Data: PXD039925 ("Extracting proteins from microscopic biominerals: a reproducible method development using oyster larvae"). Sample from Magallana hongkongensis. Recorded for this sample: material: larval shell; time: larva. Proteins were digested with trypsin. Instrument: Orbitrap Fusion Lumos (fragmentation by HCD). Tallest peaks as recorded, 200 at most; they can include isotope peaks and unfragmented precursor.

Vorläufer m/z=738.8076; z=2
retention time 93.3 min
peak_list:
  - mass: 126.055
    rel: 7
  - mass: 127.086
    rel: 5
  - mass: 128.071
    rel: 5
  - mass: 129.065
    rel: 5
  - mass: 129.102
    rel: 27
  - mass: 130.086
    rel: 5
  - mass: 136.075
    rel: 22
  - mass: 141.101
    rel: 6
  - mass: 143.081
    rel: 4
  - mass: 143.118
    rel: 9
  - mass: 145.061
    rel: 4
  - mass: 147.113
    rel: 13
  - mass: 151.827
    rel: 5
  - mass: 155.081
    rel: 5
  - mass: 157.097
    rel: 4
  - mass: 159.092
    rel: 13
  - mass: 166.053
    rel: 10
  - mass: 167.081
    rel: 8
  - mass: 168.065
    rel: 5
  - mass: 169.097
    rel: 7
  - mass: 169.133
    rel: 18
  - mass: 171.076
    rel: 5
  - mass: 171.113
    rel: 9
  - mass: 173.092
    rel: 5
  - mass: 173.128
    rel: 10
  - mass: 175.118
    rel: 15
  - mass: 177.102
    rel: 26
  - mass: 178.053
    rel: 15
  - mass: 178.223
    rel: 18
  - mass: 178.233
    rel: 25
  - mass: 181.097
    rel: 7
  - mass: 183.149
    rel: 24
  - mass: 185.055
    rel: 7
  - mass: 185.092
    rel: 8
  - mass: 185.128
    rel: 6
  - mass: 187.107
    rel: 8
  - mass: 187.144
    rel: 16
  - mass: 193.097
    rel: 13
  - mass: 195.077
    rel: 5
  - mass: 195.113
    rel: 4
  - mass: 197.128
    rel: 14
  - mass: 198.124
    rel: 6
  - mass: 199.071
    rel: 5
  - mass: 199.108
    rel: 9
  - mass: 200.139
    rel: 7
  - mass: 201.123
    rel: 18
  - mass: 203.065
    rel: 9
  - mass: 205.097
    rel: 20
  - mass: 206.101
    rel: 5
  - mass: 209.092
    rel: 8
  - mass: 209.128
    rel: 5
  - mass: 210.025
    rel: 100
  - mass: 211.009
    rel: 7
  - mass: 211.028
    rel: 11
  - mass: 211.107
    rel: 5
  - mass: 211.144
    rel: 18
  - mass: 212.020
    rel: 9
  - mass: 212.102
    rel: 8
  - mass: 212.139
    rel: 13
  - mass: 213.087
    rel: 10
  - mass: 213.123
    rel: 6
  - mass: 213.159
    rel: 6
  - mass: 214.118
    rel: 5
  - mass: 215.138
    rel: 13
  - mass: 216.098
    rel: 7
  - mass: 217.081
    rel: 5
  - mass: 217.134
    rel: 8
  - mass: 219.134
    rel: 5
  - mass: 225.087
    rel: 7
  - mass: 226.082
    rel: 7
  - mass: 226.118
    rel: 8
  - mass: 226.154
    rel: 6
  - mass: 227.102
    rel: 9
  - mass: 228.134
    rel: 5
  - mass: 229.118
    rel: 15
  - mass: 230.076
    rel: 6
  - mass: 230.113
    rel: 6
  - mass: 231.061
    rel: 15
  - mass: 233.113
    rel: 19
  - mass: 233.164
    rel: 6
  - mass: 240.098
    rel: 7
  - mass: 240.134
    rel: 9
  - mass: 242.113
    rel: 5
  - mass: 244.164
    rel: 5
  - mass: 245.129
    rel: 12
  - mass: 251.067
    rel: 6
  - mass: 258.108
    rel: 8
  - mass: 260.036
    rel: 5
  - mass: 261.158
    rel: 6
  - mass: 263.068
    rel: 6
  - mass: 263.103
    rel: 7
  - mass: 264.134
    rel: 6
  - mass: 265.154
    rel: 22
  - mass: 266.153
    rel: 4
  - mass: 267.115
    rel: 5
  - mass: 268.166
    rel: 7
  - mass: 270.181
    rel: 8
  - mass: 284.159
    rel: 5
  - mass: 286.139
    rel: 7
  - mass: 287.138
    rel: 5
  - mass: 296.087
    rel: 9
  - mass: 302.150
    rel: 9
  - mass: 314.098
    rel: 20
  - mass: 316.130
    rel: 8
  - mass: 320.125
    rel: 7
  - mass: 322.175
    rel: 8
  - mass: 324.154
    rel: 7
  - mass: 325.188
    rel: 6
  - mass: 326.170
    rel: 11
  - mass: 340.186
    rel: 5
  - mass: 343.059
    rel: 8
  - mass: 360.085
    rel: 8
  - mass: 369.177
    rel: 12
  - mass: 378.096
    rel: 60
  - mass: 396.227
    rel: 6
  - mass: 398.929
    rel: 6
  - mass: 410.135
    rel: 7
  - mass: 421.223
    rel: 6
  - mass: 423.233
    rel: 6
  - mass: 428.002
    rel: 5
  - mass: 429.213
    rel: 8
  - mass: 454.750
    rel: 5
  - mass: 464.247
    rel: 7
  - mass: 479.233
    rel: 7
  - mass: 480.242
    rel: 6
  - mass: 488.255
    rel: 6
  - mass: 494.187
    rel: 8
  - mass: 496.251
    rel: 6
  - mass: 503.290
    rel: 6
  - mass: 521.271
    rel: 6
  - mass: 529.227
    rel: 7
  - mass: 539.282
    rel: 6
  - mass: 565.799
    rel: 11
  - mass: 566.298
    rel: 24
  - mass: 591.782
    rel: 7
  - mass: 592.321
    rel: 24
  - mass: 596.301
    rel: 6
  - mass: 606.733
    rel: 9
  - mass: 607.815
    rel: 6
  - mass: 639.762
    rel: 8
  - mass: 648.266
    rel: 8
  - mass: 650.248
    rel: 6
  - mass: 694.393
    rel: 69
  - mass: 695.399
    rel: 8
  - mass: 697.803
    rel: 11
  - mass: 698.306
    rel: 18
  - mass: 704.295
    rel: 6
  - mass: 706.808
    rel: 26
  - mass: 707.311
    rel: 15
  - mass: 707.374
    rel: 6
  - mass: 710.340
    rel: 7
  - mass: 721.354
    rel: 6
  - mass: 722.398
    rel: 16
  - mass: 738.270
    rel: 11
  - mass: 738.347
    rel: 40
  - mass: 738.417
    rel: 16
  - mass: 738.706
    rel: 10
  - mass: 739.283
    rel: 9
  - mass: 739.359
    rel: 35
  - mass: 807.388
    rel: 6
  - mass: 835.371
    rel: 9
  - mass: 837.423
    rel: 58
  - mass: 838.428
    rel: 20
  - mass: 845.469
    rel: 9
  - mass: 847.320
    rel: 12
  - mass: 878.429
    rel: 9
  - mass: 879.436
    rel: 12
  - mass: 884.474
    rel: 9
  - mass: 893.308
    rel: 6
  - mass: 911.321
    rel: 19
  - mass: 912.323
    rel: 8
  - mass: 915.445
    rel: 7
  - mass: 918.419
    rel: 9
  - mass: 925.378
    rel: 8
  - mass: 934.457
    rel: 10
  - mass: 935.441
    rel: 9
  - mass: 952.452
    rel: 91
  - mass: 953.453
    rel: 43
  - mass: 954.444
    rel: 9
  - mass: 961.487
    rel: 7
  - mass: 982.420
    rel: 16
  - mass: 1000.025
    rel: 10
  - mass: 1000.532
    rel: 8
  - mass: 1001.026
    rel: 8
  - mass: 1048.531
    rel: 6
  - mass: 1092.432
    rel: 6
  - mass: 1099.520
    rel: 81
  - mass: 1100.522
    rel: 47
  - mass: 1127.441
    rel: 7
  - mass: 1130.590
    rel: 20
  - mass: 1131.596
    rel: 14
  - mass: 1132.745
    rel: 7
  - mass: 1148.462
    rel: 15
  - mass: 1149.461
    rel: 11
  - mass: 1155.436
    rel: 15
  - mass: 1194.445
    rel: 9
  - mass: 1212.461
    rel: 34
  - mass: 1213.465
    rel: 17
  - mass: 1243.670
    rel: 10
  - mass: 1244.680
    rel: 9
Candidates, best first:
  DDM(+15.99)FDDRPFGFV	high
Elemental formula: C66H89N15O22S; Theoretical neutral mass: 1475.6027 Da; Mass error: -1.4 ppm; Explained intensity: 30%; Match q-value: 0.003; Precursor neutral mass: 1475.601 Da; Residues whose order the peaks leave open: P8-F9, F11-V12
What each peak is: 203.065 -> a(2)+; 231.061 -> b(2)+; 265.154 -> y(2)+; 302.150 -> internal PFG; 314.098 -> b(3)-CH4SO+; 322.175 -> y(3)+; 360.085 -> b(3)-H2O+; 378.096 -> b(3)+; 410.135 -> internal DM(+15.99)F; 566.298 -> y(5)+; 606.733 -> b(10)++; 706.808 -> p-CH4SO++; 707.311 -> p-CH4SO++ isotope; 722.398 -> y(6)+; 837.423 -> y(7)+; 838.428 -> y(7)+ isotope; 847.320 -> b(7)-CH4SO+; 893.308 -> b(7)-H2O+; 911.321 -> b(7)+; 912.323 -> b(7)+ isotope; 952.452 -> y(8)+; 953.453 -> y(8)+ isotope; 1099.520 -> y(9)+; 1100.522 -> y(9)+ isotope; 1127.441 -> a(9)+; 1148.462 -> b(10)-CH4SO+; 1149.461 -> b(10)-CH4SO+ isotope; 1155.436 -> b(9)+; 1194.445 -> b(10)-H2O+; 1212.461 -> b(10)+; 1213.465 -> b(10)+ isotope